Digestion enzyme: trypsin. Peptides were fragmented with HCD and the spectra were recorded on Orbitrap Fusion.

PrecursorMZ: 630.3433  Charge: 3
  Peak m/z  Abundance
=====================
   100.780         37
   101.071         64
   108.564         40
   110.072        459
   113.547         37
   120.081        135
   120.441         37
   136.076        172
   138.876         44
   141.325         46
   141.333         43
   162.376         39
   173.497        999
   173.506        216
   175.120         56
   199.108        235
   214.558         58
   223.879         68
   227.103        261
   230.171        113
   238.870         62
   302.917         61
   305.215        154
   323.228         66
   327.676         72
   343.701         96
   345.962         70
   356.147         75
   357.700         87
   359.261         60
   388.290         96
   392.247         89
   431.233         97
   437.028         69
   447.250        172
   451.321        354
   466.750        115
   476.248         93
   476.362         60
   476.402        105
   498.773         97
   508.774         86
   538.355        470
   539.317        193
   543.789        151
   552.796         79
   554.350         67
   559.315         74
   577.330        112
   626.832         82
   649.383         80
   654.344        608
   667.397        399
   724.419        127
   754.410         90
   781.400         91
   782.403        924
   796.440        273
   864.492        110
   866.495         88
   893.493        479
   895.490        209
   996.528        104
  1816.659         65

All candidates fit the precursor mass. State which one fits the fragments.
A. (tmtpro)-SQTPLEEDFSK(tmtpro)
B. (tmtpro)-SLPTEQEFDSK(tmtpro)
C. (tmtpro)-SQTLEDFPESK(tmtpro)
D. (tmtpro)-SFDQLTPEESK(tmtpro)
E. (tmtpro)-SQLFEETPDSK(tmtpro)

(tmtpro)-SFDQLTPEESK(tmtpro), labeled D.

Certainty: very strong
Peaks accounted for:
* 101.07 = Imm-Q
* 120.08 = Imm-F
* 199.11 = int TP
* 227.10 = int PE
* 305.22 = cleaved tag
* 356.15 = int PEE
* 392.25 = b1
* 447.25 = y5++
* 451.32 = y1
* 538.36 = y2
* 539.32 = b2
* 649.38 = y3-H2O
* 654.34 = b3
* 667.40 = y3
* 754.41 = a4
* 782.40 = b4
* 796.44 = y4
* 893.49 = y5
* 895.49 = b5
* 996.53 = b6